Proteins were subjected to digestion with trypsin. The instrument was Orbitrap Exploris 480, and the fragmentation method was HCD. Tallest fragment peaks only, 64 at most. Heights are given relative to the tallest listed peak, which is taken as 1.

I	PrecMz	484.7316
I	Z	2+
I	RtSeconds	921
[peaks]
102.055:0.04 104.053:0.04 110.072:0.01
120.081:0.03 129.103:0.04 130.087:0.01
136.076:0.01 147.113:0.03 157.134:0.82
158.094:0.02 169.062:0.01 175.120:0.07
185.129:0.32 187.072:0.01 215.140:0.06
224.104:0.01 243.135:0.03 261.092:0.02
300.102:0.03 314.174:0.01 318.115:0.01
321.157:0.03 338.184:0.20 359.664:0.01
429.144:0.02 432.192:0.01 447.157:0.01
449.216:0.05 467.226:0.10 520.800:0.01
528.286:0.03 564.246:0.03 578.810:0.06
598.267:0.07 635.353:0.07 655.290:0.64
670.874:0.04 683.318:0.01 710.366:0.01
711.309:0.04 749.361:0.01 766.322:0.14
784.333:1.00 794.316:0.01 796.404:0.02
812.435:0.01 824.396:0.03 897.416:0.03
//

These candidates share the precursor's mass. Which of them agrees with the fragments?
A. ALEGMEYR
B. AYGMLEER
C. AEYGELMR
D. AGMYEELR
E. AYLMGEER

ALEGMEYR, labeled A.

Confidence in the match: high
Explained peaks: 102.055 (imm E), 104.053 (imm M), 136.076 (imm Y), 157.134 (a2), 158.094 (y1-NH3), 169.062 (int. EG-H2O), 175.120 (y1), 185.129 (b2), 187.072 (int. EG), 215.140 (int. LE-CO), 243.135 (int. LE), 261.092 (int. ME), 300.102 (int. EGM-H2O), 314.174 (b3), 318.115 (int. EGM), 321.157 (y2-NH3), 338.184 (y2), 447.157 (int. EGME), 449.216 (y7++), 467.226 (y3), 598.267 (y4), 655.290 (y5), 766.322 (y6-H2O), 784.333 (y6), 897.416 (y7)